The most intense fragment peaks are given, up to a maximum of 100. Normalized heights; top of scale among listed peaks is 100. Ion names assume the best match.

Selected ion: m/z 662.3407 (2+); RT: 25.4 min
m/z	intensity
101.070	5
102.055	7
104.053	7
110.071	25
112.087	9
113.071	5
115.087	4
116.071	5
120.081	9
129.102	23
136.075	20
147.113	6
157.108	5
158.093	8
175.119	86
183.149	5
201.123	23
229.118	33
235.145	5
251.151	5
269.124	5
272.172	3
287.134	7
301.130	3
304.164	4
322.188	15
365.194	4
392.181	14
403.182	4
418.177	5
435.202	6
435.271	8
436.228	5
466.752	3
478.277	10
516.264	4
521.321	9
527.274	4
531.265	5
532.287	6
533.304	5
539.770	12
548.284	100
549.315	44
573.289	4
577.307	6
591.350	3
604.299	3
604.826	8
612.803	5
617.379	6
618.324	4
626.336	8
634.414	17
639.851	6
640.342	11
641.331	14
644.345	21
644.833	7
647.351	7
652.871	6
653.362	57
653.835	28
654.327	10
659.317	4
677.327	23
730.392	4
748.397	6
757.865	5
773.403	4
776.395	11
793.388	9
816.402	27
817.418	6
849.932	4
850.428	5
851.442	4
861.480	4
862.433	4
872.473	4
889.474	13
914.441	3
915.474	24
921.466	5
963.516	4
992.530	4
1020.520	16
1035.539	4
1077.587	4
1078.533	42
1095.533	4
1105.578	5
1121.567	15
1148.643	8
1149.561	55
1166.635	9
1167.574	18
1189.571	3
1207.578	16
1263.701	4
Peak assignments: 548.284 is y4, 175.119 is y1, 1149.561 is b9, 1078.533 is y8-NH3, 229.118 is b2, 816.402 is y6-NH3, 915.474 is y7-NH3, 201.123 is a2, 677.327 is y5, 136.075 is immonium Y, 1020.520 is b8, 1207.578 is y9-NH3, 1121.567 is a9, 392.181 is b3, 889.474 is b7, 539.770 is y8-NH3++, 776.395 is b6, 112.087 is immonium R-NH3, 158.093 is y1-NH3, 102.055 is immonium E, 104.053 is immonium M, 287.134 is y2-NH3, 647.351 is b5, 435.202 is y3, 748.397 is a6, 612.803 is y9++, 157.108 is y1-H2O, 531.265 is y4-NH3, 418.177 is y3-NH3, 304.164 is y2, 659.317 is y5-H2O, 861.480 is a7, 466.752 is y7++, 604.299 is y9-NH3++
Possible peptides:
  VEYVRELMER, 99%
Modifications: none; Formula: C57H94N16O18S; Mass error: +1.2 ppm; Backbone bonds with an ion: 8 of 9; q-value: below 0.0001; Organism: Akkermansia muciniphila; Order not shown by the fragments: V4-R5

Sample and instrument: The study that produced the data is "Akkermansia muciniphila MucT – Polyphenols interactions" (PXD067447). The material is from Akkermansia muciniphila ATCC BAA-835. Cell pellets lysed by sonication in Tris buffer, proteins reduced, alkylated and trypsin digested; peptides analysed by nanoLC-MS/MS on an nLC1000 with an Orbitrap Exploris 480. Sample details: strain: MucT (ATCC BAA-835); material: cells; medium: basal medium; treatment: vehicle control; time: 21 h. The protease used was trypsin. Spectra were recorded on Orbitrap Exploris 480 using HCD fragmentation.